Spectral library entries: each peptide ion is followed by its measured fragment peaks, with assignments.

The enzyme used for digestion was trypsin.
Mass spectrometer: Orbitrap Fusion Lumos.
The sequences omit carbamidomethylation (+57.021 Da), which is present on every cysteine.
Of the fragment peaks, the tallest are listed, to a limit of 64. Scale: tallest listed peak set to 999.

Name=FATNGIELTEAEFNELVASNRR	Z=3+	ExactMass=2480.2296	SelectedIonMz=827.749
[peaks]
175.119  167 y1
178.286  172
191.118  222 a2
193.134  336
199.181  49
216.098  69 TN internal
219.113  248 b2
227.104  43
243.134  43 IE internal
257.132  137
273.120  84 TNG internal
285.128  117
285.156  51 NGI internal
298.140  41
302.150  51 b3-H2O
320.161  39 b3
341.183  109
351.166  42
399.165  38
400.155  88
416.194  39 b4-H2O
417.178  49 b4-NH3
474.199  102 b5-NH3
586.307  129
603.325  169
667.847  61 y11++
685.374  43 y6-NH3
703.364  262 y12++
715.411  69
739.895  39
767.886  164 y13++
786.448  106
790.868  39
811.469  47
815.486  87 y7
818.409  398 y14++
865.946  57 y15-H2O++
874.952  531 y15++
930.469  212
939.473  999 y16++
944.465  55
956.554  209
987.513  49
996.016  203 y17++
1016.020  45 y18-NH3++
1024.526  548 y18++
1041.544  58 y9-NH3
1064.027  60
1064.531  93
1069.641  58
1073.038  100 y19-NH3++
1081.548  403 y19++
1098.544  58
1114.557  54
1123.560  160 y20-NH3++
1132.071  328 y20++
1159.575  42
1167.592  105 y21++
1183.683  87
1184.683  93
1188.615  54 y10-NH3
1314.723  71
1517.743  56 y13-NH3
1606.822  51
$$$$
Reliability: secure, 99%

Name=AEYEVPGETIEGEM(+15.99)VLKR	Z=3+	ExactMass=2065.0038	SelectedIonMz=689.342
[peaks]
173.093  169 a2
175.119  65 y1
178.279  40
178.284  102
200.140  17 y3-NH3++
201.088  175 b2
201.124  24
228.135  16
247.108  15
256.130  15
265.119  71 EY-CO internal
275.103  18 EY-H2O internal
284.125  67 PGE internal
293.114  289 EY internal
303.215  18 y2
331.221  21
364.152  83 b3
367.162  33
385.173  38 PGET internal
392.183  72 YEV internal
404.147  24 EYE-H2O internal
416.299  19 y3
422.157  15 EYE internal
430.231  14
465.200  29 a4
470.263  20
480.247  25
492.259  42
493.195  90 b4
498.257  31 PGETI internal
564.269  30 a5
592.264  22 b5
596.327  21 y10++
625.795  17
627.301  33 PGETIE internal
681.311  51
681.803  27
705.886  281 y13-CH4SO++
728.880  43 y13-H2O++
729.381  65 y13-H2O++ iso1
737.885  999 y13++
755.922  35
784.472  32 y7-CH4SO
787.420  171 y14++
787.921  206 y14++ iso1
842.936  18 y15-H2O++
843.439  21 y15-H2O++ iso1
848.470  82 y7
851.941  54 y15++
869.971  23
901.475  19 y16-CH4SO++
904.937  21
913.514  31 y8-CH4SO
919.509  35
933.474  70 y16++
977.513  95 y8
1049.410  20
1090.598  44 y9
1127.648  19 y10-CH4SO
1191.646  45 y10
1377.712  23 y12
1410.766  25 y13-CH4SO
1474.765  52 y13
1475.767  55 y13 iso1
$$$$
Reliability: secure, 99%

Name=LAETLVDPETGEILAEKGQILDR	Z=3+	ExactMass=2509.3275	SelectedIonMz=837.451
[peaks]
157.134  113 a2
175.120  84 y1
178.283  35
185.129  210 b2
187.145  44 TL-CO internal
201.088  35 AE internal
213.088  64 DP internal
215.140  57 TL internal
227.103  33 PE internal
231.098  38 ET internal
284.125  56 AET-H2O internal
290.147  22 y2
302.136  68 AET internal
308.162  24
314.172  106 b3
314.209  22 TLV internal
326.172  69 ETL-H2O internal
328.152  33 PET internal
342.131  21 DPE internal
344.183  42 ETL internal
381.251  29
387.225  27 a4
397.210  156 b4-H2O
403.231  33 y3
415.220  155 b4
425.241  21 LVDP internal
482.299  34
483.283  22
496.279  27
500.310  81 a5
510.294  99 b5-H2O
514.216  50 PETGE internal
514.289  35
516.316  24 y4
528.305  91 b5
609.363  32 b6-H2O
627.301  43 PETGEI internal
627.373  32 b6
629.244  42
701.396  136 y6
721.406  31 y13++
728.312  22
740.385  23
742.328  37
771.931  103 y14++
829.492  91 y7
841.396  25
855.412  30
875.974  49 y16-H2O++
884.978  999 y16++
933.487  31 y17-H2O++
933.986  41 b18++
942.492  508 y17++
958.534  91 y8
992.027  389 y18++
1029.572  164 y9
1048.568  132 y19++
1099.093  91 y20++
1142.656  145 y10
1163.614  34 y21++
1255.741  59 y11
1441.805  56 y13
1542.853  29 y14
1768.948  26 y16
$$$$
Reliability: secure, 99%